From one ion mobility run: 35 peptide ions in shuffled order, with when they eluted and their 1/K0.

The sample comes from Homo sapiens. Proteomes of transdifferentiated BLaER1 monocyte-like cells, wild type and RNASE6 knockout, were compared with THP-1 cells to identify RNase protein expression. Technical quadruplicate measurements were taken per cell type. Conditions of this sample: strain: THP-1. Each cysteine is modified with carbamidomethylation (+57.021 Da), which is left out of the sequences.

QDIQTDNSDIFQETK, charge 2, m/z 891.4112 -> 1/K0 1.082, RT 45.0 min
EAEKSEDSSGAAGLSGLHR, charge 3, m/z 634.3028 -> 1/K0 0.938, RT 15.6 min
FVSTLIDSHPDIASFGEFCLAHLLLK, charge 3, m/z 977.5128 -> 1/K0 1.148, RT 90.8 min
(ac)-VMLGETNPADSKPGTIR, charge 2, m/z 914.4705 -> 1/K0 1.118, RT 53.0 min
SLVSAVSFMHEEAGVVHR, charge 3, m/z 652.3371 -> 1/K0 0.941, RT 64.3 min
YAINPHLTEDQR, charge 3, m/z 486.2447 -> 1/K0 0.835, RT 29.0 min
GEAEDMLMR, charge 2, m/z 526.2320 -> 1/K0 0.846, RT 34.3 min
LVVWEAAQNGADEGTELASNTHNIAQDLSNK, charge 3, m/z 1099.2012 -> 1/K0 1.072, RT 79.1 min
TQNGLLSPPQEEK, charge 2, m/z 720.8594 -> 1/K0 0.990, RT 30.6 min
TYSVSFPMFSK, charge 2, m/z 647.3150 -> 1/K0 0.926, RT 73.6 min
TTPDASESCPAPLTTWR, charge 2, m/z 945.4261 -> 1/K0 1.091, RT 53.3 min
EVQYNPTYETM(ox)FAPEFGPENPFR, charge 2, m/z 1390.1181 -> 1/K0 1.354, RT 82.9 min
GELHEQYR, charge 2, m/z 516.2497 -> 1/K0 0.865, RT 7.0 min
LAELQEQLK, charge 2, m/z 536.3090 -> 1/K0 0.870, RT 33.0 min
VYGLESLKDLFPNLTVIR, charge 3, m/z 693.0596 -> 1/K0 0.921, RT 90.8 min
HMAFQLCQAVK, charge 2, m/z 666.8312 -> 1/K0 0.963, RT 38.8 min
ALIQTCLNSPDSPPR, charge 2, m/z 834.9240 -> 1/K0 1.053, RT 47.8 min
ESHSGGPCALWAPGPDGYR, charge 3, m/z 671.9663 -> 1/K0 0.859, RT 49.9 min
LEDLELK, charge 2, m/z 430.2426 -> 1/K0 0.785, RT 33.9 min
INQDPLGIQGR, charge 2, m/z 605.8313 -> 1/K0 0.890, RT 36.9 min
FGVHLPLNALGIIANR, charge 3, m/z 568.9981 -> 1/K0 0.807, RT 83.9 min
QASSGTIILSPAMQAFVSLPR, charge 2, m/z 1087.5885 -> 1/K0 1.251, RT 88.0 min
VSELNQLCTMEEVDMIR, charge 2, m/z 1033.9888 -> 1/K0 1.173, RT 77.5 min
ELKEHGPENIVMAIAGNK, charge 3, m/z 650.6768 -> 1/K0 0.852, RT 57.3 min
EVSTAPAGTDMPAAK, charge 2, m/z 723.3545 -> 1/K0 0.972, RT 23.3 min
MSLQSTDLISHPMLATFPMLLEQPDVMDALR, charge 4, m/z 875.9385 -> 1/K0 1.041, RT 68.4 min
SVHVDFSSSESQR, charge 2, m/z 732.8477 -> 1/K0 0.992, RT 20.4 min
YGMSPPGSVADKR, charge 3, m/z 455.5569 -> 1/K0 0.706, RT 19.9 min
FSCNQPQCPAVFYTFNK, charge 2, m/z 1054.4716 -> 1/K0 1.168, RT 67.5 min
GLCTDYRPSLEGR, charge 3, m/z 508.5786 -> 1/K0 0.799, RT 35.8 min
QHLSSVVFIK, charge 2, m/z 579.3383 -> 1/K0 0.915, RT 37.2 min
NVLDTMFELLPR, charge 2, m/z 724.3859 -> 1/K0 0.990, RT 93.5 min
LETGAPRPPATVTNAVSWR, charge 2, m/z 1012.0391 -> 1/K0 1.188, RT 55.5 min
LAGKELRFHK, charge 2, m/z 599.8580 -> 1/K0 0.942, RT 29.9 min
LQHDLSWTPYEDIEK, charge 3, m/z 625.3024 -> 1/K0 0.830, RT 60.8 min